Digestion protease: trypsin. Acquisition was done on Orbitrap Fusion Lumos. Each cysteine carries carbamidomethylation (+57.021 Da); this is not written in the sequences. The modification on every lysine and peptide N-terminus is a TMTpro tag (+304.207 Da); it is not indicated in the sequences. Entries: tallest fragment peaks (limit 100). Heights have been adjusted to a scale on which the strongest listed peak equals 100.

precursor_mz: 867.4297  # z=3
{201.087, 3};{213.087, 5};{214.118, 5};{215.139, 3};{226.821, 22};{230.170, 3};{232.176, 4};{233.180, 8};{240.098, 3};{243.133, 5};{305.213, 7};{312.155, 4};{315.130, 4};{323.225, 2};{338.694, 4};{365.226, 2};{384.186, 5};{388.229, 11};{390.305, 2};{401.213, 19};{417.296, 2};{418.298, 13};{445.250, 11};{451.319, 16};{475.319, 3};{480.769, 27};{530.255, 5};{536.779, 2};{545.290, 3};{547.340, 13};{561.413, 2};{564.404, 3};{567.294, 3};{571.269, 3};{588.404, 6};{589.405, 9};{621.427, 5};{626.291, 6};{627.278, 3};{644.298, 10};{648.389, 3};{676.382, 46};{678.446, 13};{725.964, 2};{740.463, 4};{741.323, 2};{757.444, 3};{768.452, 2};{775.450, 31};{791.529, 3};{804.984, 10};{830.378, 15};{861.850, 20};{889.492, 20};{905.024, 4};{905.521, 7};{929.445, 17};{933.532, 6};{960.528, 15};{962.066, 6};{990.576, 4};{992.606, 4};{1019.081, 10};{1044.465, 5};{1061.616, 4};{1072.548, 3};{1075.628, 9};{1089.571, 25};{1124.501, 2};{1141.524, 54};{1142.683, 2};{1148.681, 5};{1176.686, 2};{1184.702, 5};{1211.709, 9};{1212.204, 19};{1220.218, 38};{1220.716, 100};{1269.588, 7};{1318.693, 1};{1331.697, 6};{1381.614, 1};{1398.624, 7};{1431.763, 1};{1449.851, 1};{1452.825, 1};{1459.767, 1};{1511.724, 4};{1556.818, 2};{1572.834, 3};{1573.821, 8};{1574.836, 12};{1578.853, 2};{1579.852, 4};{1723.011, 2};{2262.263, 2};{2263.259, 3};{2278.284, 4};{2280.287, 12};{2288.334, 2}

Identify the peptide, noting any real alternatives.
LEEVNAELEQPDVWNEPER, 99%

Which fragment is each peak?
401.213 = y3; 530.255 = y4; 644.298 = y5; 830.378 = y6; 929.445 = y7; 1044.465 = y8; 1141.524 = y9; 571.269 = y9^2; 1269.588 = y10; 1398.624 = y11; 418.298 = b1; 547.340 = b2; 676.382 = b3; 775.450 = b4; 889.492 = b5; 960.528 = b6; 1089.571 = b7; 1331.697 = b9; 1459.767 = b10; 1556.818 = b11; 384.186 = y3-NH3; 626.291 = y5-H2O; 627.278 = y5-NH3; 1124.501 = y9-NH3; 757.444 = b4-H2O; 1072.548 = b7-NH3; 390.305 = a1; 648.389 = a3; 1431.763 = a10; 312.155 = int PDV; 315.130 = int NAE; 741.323 = int PDVWNE; 305.213 = tag ion
Further peaks fit a co-eluting peptide: TRELEKLENSLGGIK [z=3] - 451.319 = y1; 564.404 = y2; 621.427 = y3; 678.446 = y4; 791.529 = y5; 933.532 = b5; 992.606 = y7